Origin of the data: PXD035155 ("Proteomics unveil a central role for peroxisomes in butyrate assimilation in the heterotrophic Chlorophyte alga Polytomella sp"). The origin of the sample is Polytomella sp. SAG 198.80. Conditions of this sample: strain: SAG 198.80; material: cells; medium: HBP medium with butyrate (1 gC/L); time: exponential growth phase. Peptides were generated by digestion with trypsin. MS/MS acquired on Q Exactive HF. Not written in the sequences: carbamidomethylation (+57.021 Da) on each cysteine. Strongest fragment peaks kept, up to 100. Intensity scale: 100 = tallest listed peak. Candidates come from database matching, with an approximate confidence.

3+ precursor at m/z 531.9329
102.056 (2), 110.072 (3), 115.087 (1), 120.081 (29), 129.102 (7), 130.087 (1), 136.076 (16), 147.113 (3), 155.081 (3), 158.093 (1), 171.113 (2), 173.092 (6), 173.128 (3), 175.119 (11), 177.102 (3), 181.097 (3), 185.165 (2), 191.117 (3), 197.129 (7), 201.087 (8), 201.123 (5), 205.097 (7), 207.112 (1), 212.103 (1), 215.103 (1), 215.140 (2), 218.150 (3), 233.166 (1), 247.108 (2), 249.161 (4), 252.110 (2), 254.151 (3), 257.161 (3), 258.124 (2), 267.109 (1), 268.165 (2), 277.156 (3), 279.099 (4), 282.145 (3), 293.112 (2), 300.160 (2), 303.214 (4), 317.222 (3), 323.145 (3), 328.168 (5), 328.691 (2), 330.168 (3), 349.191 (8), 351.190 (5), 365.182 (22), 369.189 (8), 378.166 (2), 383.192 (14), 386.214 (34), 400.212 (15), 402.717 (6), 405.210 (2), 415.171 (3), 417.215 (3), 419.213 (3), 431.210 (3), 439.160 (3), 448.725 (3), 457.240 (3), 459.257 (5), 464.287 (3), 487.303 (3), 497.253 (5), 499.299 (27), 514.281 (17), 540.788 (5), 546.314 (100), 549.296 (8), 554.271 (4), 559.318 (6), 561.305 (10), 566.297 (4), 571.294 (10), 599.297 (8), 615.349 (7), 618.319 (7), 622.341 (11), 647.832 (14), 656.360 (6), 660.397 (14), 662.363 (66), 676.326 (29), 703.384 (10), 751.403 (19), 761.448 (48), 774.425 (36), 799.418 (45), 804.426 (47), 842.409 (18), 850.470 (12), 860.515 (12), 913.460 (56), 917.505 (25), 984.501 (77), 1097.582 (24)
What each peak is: 175.119 y1; 386.214 y3; 499.299 y4; 662.363 y5; 799.418 y6; 400.212 y6++; 913.460 y7; 457.240 y7++; 984.501 y8; 1097.582 y9; 549.296 y9++; 205.097 b2; 158.093 y1-NH3; 369.189 y3-NH3; 448.725 y7-NH3++; 540.788 y9-NH3++; 177.102 a2; 323.145 ANH internal; 415.171 NHY internal; 102.056 imm(E); 110.072 imm(H); 120.081 imm(F); 136.076 imm(Y)
Best match: FGEYLANHYIPNR
Confidence: confident, 99%
Modifications: none
Chemical formula: C74H104N20O20
Explained intensity: 40%
Bond coverage: 9 of 12
Precursor neutral mass: 1592.777 Da
Residues whose order the peaks leave open: F1-G2, E3-Y4, P11-N12